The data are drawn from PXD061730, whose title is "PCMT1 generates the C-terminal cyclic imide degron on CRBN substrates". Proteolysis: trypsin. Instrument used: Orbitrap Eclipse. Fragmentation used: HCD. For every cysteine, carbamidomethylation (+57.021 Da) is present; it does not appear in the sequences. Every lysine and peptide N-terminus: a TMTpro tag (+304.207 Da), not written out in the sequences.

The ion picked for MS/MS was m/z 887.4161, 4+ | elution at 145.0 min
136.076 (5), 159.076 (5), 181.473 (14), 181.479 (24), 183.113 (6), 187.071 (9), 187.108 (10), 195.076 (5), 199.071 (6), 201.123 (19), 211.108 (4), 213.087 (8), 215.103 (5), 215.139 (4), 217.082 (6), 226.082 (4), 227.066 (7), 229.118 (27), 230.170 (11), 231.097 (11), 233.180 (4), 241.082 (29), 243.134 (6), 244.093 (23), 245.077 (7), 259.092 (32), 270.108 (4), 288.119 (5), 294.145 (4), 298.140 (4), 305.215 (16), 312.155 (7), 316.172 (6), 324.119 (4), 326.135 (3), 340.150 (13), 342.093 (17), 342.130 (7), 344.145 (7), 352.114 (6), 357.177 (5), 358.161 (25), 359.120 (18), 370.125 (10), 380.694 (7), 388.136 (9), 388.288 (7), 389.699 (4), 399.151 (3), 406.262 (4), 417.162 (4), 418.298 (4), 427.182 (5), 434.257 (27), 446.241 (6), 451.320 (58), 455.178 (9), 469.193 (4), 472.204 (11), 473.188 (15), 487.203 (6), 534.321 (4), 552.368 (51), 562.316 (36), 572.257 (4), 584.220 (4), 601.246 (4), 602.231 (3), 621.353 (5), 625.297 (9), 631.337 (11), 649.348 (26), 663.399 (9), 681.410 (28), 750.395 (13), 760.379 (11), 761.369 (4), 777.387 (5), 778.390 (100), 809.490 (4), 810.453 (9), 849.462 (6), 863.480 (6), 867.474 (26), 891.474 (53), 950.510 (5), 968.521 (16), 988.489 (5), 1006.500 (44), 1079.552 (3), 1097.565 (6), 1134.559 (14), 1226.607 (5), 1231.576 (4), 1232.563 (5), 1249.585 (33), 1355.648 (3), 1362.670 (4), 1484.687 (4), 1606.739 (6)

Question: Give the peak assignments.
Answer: [(451.320, "y1+ +K"), (552.368, "y2+ +T"), (681.410, "y3+ +E"), (810.453, "y4+ +E"), (867.474, "y5+ +G"), (968.521, "y6+ +T"), (1097.565, "y7+ +E"), (1226.607, "y8+ +E"), (1355.648, "y9+ +E"), (1484.687, "y10+ +E"), (434.257, "b1+ +E"), (562.316, "b2+ +Q"), (649.348, "b3+ +S"), (778.390, "b4+ +E"), (891.474, "b5+ +L"), (1006.500, "b6+ +D"), (1134.559, "b7+ +Q"), (1249.585, "b8+ +D"), (1362.670, "b9+ +L"), (1606.739, "b11+ +ED"), (663.399, "y3-H2O+"), (849.462, "y5-H2O+"), (950.510, "y6-H2O+"), (1079.552, "y7-H2O+"), (631.337, "b3-H2O+"), (760.379, "b4-H2O+"), (761.369, "b4-NH3+"), (988.489, "b6-H2O+"), (1231.576, "b8-H2O+"), (1232.563, "b8-NH3+"), (406.262, "a1+"), (534.321, "a2+"), (621.353, "a3+"), (750.395, "a4+"), (863.480, "a5+"), (159.076, "internal TG"), (187.071, "internal GE"), (187.108, "internal DV-CO"), (199.071, "internal SE-H2O"), (201.123, "internal LD-CO"), (213.087, "internal ET-H2O"), (215.103, "internal DV"), (215.139, "internal EL-CO"), (217.082, "internal SE"), (227.066, "internal ED-H2O"), (229.118, "internal LD"), (231.097, "internal ET"), (241.082, "internal EE-H2O"), (243.134, "internal EL"), (244.093, "internal DQ"), (245.077, "internal ED"), (259.092, "internal EE"), (270.108, "internal ETG-H2O"), (288.119, "internal ETG"), (326.135, "internal EDV-H2O"), (340.150, "internal ELD-H2O"), (344.145, "internal EDV"), (357.177, "internal LDQ"), (358.161, "internal ELD"), (359.120, "internal DQD"), (370.125, "internal EEE-H2O"), (388.136, "internal EEE"), (417.162, "internal EETG"), (472.204, "internal LDQD"), (473.188, "internal DLED"), (487.203, "internal EEVE"), (305.215, "whole tag")]

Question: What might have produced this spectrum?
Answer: {"EQSELDQDLEDVEEVEEEETGEETK": 0.99}

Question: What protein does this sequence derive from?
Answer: Nucleosome assembly protein 1-like 1 (Nap1l1, P28656, Mus musculus), residues 8 to 32.